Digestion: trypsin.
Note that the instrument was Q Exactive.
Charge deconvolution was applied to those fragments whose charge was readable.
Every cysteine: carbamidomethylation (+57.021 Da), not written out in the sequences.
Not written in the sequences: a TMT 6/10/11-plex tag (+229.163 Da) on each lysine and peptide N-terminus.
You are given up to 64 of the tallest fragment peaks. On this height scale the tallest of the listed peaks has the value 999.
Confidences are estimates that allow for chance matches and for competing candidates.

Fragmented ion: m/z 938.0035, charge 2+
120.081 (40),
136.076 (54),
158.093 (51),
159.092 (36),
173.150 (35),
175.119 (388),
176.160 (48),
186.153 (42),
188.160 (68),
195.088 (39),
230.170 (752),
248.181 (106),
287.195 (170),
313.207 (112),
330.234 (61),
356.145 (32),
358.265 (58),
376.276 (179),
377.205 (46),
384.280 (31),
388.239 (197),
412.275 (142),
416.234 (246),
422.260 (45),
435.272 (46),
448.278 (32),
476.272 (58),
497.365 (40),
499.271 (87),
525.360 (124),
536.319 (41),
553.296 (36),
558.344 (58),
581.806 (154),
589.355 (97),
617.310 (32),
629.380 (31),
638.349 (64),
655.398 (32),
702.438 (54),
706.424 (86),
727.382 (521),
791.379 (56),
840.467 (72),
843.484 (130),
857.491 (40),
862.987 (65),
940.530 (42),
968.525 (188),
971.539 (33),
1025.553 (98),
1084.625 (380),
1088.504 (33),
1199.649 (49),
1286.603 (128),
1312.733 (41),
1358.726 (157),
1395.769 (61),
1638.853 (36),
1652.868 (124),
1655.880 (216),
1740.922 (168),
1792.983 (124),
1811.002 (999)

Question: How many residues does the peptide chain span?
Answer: It has 14 residues.

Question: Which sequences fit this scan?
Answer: GEM(ox)LDLQHGLTFLR (99%)

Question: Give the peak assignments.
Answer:
230.170: whole tag
727.382: b5-CH4SO
175.119: y1
1084.625: y9
416.234: b2
388.239: a2
968.525: b7-CH4SO
287.195: b1
843.484: y7
499.271: b3-CH4SO
706.424: y6
840.467: b6-CH4SO
1395.769: y12-CH4SO
791.379: b5
158.093: y1-NH3
1199.649: y10
435.272: y3
1312.733: y11
536.319: y4
120.081: F immonium
971.539: y8

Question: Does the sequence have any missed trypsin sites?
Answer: No, none.